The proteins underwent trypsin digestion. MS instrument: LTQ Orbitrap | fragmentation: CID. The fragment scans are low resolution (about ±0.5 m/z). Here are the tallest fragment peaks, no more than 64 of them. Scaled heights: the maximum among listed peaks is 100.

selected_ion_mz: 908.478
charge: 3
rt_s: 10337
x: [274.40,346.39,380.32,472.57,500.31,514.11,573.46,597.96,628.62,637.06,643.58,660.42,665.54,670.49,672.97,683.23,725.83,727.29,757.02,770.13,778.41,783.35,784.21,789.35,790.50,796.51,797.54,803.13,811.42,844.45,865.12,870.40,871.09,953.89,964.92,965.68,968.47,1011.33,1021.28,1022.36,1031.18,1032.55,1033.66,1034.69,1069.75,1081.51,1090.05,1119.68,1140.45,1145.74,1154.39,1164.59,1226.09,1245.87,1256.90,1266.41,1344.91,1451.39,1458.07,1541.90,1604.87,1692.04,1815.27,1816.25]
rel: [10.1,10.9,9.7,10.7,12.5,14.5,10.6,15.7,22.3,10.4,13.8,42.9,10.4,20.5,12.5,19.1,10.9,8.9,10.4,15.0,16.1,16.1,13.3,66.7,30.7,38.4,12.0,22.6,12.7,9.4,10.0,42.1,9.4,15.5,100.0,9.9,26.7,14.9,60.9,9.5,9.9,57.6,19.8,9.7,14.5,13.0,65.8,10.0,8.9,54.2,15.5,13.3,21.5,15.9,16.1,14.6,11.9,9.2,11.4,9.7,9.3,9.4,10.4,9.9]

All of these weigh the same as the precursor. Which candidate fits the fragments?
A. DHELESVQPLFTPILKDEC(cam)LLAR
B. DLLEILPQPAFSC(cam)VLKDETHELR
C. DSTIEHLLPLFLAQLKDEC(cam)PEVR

Answer: C
Matches among the b and y ions: 1 for A, 6 for B and 26 for C.

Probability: 0.99
Peak assignments:
y(16)++	964.92
y(6)+	789.35
y(18)++	1090.05
y(17)++	1021.28
y(8)+	1032.55
y(9)+	1145.74
y(5)+	660.42
y(22)+++	870.40
b(7)+	796.51
y(6)+ M+1	790.50
b(17)++	968.47
y(13)++	803.13
b(21)++	1226.09
y(8)+ M+1	1033.66
b(6)+	683.23
b(7)-H2O+	778.41
y(19)++	1154.39
y(19)+++	770.13
b(22)-H2O++	1266.41
y(16)+++	643.58
y(11)++	672.97
y(4)+	500.31
b(7)+ M+1	797.54
y(11)+	1344.91
b(13)++	725.83
y(9)++ or y(14)+++	573.46
y(2)+	274.40
b(10)+	1119.68
b(15)+	1692.04
y(13)+	1604.87